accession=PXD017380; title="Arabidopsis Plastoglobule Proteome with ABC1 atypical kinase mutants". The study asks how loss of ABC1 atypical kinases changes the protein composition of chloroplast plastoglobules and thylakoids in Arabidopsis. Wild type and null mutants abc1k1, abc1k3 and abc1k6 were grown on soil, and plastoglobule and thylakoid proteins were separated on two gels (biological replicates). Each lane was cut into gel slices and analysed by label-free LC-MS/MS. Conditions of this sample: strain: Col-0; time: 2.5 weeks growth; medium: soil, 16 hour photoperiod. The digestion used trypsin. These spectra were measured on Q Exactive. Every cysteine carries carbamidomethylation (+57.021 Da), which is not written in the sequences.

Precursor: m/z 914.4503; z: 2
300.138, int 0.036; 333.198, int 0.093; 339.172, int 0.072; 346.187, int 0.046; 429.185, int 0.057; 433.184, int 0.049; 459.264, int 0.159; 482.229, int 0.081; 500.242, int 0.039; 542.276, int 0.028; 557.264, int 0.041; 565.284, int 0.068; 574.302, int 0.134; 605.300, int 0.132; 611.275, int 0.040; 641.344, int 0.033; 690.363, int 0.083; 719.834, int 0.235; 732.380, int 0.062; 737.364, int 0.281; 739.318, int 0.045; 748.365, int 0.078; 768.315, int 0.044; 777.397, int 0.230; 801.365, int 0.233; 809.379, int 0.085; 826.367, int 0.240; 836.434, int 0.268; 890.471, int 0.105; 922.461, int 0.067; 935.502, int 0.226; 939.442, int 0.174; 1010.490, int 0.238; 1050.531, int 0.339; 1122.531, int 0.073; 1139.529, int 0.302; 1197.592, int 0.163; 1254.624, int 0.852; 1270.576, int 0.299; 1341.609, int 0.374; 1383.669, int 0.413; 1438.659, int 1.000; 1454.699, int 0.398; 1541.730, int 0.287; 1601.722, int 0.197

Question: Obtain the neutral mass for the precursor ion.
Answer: Neutral mass: 1826.886 Da; formula: (m/z − 1.00728) × 2.

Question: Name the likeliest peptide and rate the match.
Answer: LIYPAMEALSQEYGDK
Est. probability: 99%

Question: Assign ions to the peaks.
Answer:
  1438.659 y13+
  1341.609 y12+
  1139.529 y10+
  1270.576 y11+
  826.367 y7+
  1010.490 y9+
  719.834 y13++
  801.365 y14++
  1601.722 y14+
  939.442 y8+
  482.229 y4+
  429.185 int. PAME
  739.318 y6+
  611.275 y5+
  300.138 int. PAM

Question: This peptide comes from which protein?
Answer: Thioredoxin X, chloroplastic (ATHX, Q8LD49), residues 104 to 119; it is shared, with other genes numbering 2.

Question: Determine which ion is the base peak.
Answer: The m/z 1438.659 peak is y13+, meaning the last 13 residues (PAMEALSQEYGDK), charge 1+.